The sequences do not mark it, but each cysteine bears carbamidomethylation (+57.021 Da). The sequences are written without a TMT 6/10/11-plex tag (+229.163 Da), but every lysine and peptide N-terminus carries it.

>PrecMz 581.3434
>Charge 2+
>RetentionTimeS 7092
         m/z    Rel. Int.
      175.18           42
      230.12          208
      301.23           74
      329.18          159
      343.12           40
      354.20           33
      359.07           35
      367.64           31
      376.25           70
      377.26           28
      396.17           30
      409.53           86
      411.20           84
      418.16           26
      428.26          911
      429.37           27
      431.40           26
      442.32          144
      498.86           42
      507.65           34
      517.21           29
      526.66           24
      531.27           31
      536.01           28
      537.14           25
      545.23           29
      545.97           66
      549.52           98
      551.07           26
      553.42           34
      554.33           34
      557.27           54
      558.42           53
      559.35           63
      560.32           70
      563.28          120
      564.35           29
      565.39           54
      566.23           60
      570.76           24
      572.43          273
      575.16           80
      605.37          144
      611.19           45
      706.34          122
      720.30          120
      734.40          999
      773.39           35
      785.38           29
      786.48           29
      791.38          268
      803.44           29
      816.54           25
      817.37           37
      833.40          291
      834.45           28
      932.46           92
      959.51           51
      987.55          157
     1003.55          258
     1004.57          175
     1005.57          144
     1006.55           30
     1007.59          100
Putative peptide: VLYEGPVR, probability 99%
Modifications: only the fixed ones
Elemental formula: C51[13C]4H89N12[15N]O14
Calculated mass: 1160.6756 Da
Backbone bonds with an ion: 6 of 7
Neutral mass: 1160.672 Da
Cleavage: one end was not made by the enzyme
Peaks accounted for:
175.18	y1
428.26	y4
557.27	y5
720.30	y6
833.40	y7
329.18	b1
442.32	b2
605.37	b3
734.40	b4
791.38	b5
987.55	b7
354.20	y3-NH3
411.20	y4-NH3
773.39	b5-H2O
301.23	a1
959.51	a7
572.43	parent-H2O(2+)
429.37	y4 13C
834.45	y7 13C

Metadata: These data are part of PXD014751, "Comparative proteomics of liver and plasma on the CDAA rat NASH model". The sample analysed here came from Rattus norvegicus. Sample details: strain: Han Wistar (RjHan:WI); time: 12 weeks on diet; diet: CDAA and CSAA animals mixed in one TMT plex. Protein digestion was performed with trypsin. Measured on Orbitrap Fusion Lumos (CID). Fragment m/z values are accurate only to about 0.5.